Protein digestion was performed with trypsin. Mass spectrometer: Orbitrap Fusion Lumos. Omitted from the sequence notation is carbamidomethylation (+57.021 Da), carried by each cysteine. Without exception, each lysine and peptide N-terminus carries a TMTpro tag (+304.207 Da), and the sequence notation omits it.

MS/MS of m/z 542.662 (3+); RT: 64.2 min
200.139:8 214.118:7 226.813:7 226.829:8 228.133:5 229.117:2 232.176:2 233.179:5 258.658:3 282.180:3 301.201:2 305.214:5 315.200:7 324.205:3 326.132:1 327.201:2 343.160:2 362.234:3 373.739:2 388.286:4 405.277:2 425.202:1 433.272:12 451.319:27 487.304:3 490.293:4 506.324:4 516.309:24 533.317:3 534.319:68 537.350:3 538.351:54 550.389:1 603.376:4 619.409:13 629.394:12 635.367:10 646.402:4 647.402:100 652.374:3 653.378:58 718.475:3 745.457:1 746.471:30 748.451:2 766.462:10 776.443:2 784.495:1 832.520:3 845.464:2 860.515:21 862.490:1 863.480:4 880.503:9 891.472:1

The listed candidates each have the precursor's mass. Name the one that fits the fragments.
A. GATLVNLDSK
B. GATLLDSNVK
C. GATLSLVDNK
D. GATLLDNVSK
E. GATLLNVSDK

Candidate A. Compare the matched b and y ions: 12 for A, 7 for B, 6 for C, 7 for D and 7 for E.

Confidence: very high
Labelled peaks: 647.402 is b4, 534.319 is b3, 653.378 is y3, 538.351 is y2, 746.471 is b5, 451.319 is y1, 516.309 is b3-H2O, 860.515 is b6, 619.409 is a4, 629.394 is b4-H2O, 433.272 is b2, 635.367 is y3-H2O, 766.462 is y4, 880.503 is y5, 200.139 is internal NL-CO, 214.118 is internal VN, 305.214 is whole tag, 228.133 is internal NL, 863.480 is y5-NH3, 490.293 is y6(2+), 506.324 is a3, 362.234 is b1, 832.520 is a6, 718.475 is a5, 327.201 is internal LVN, 343.160 is internal NLD, 748.451 is y4-H2O, 229.117 is internal LD, 405.277 is a2, 862.490 is y5-H2O